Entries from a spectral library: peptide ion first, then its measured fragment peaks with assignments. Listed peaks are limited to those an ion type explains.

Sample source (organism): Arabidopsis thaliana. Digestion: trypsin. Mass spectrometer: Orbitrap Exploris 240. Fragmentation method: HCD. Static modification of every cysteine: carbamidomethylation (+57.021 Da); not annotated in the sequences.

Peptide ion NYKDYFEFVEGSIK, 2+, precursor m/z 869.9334
120.081 52 Imm-F
129.103 100 y1-H2O
130.087 13 y1-NH3
136.076 31 Imm-Y
147.113 28 y1
250.120 68 a2
260.197 8 y2
278.115 13 b2
376.189 8 EFV internal
404.251 20 y4
521.232 15 b4
533.297 20 y5
632.362 11 y6
684.306 10 b5
731.368 23 y12^2
861.418 11 p-NH3^2
908.475 18 y8
1055.542 26 y9
1218.608 26 y10
1333.639 39 y11
1461.727 15 y12
Reliability: 0.90

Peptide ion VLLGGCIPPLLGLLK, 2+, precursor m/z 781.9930
129.103 14 y1-H2O
147.113 8 y1
185.165 37 a2
213.161 41 b2
228.135 6 LGG internal
260.198 5 y2
275.081 8 GGC internal
326.245 6 b3
388.167 10 LGGC internal
425.795 5 y8^2
430.303 8 y4
543.389 6 y5
600.315 5 b6
850.580 100 y8
963.663 8 y9
1180.726 8 y11
1237.746 20 y12
1350.823 6 y13
Reliability: 0.99